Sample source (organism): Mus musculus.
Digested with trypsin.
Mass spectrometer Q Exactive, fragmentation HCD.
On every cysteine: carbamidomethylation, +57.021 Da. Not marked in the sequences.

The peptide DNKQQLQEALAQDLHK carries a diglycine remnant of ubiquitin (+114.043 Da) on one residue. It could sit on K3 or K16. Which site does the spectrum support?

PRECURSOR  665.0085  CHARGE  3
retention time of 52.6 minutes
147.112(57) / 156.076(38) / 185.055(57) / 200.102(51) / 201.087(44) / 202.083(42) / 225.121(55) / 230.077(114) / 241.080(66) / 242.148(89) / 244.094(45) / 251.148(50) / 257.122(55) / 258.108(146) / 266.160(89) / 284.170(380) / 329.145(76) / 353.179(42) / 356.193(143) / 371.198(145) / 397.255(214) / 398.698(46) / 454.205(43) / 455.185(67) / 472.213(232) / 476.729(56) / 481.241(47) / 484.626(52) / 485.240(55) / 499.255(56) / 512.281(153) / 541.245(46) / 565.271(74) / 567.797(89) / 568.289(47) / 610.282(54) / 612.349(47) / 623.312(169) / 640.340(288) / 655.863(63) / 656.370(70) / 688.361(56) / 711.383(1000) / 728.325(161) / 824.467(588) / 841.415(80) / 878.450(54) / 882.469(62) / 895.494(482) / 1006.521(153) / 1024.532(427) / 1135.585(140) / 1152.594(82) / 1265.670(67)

The fragment evidence, y6 at 711.383, y7 at 824.467 and y8 at 895.494, agrees with K3 but not with K16. The site of modification is K3; the peptide is DNK[+114.0429]QQLQEALAQDLHK.

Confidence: 99%
Peak annotations:
mz,ion
147.112,y1
200.102,AQ internal
201.087,EA internal
202.083,a2
230.077,b2
242.148,QL internal
244.094,QD internal
251.148,LH internal
257.122,QQ internal
258.108,QE internal
266.160,y2-H2O
284.170,y2
329.145,QEA internal
356.193,y6++
397.255,y3
454.205,b3-H2O
455.185,b3-NH3
472.213,b3
476.729,b7-NH3++
485.240,b7++
512.281,y4
541.245,b8-NH3++
567.797,y10-H2O++
568.289,y10-NH3++
612.349,K[+114.0429]QQL internal
623.312,y5-NH3
640.340,y5
688.361,y12-H2O++
711.383,y6
728.325,b5
824.467,y7
841.415,b6
882.469,y14++
895.494,y8
1006.521,y9-H2O
1024.532,y9
1135.585,y10-NH3
1152.594,y10
1265.670,y11